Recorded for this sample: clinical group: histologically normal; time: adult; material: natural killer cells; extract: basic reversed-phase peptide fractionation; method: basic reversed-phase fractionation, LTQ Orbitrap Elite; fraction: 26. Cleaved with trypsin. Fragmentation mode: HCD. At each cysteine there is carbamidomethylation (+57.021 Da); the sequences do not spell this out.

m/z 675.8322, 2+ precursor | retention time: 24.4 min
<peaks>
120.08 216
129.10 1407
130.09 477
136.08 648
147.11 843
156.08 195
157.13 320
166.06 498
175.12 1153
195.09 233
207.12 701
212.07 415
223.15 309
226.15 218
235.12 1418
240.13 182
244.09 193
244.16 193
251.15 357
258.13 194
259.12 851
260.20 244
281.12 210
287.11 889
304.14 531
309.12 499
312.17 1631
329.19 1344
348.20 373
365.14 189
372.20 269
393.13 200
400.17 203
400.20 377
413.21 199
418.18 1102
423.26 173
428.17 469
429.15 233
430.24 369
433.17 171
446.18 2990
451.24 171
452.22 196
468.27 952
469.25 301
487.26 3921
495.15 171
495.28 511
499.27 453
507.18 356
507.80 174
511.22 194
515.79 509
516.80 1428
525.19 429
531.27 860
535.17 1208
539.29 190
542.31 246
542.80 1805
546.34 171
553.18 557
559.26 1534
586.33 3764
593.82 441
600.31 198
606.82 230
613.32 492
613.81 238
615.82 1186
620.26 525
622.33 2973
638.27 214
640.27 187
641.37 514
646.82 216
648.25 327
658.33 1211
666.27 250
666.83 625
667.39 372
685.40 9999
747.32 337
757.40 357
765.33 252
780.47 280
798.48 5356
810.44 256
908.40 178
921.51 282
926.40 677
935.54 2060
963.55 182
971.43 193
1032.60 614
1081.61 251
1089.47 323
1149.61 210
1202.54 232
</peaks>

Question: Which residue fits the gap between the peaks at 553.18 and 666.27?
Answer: Gap: 113.09 | Match: leucine or isoleucine (L/I) | Residue mass: 113.08

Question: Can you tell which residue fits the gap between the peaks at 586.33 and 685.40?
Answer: Gap 99.07: valine (V), residue mass 99.07.

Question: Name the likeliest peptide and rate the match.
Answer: [+43.0058]-N[+0.9840]CPHIVVGTPGR, 99%

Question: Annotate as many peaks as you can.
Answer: {"175.12": "y1", "329.19": "y3", "430.24": "y4", "487.26": "y5", "586.33": "y6", "685.40": "y7", "798.48": "y8", "935.54": "y9", "468.27": "y9^2+", "1032.60": "y10", "516.80": "y10^2+", "553.18": "b4", "666.27": "b5", "765.33": "b6", "312.17": "y3-NH3", "413.21": "y4-NH3", "469.25": "y5-H2O", "667.39": "y7-H2O", "780.47": "y8-H2O", "507.80": "y10-H2O^2+", "535.17": "b4-H2O", "648.25": "b5-H2O", "747.32": "b6-H2O", "525.19": "a4", "638.27": "a5", "666.83": "precursor-H2O^2+", "207.12": "internal PH-CO", "223.15": "internal HI-CO", "235.12": "internal PH", "251.15": "internal HI", "348.20": "internal PHI", "546.34": "internal PHIVV"}

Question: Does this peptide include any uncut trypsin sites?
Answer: No site was missed.

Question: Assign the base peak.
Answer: At m/z 685.40 the ion is y7, which denotes the last 7 residues (VVGTPGR), charge 1+.

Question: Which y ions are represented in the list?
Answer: y1, y3, y4, y5, y6, y7, y8, y9 and y10.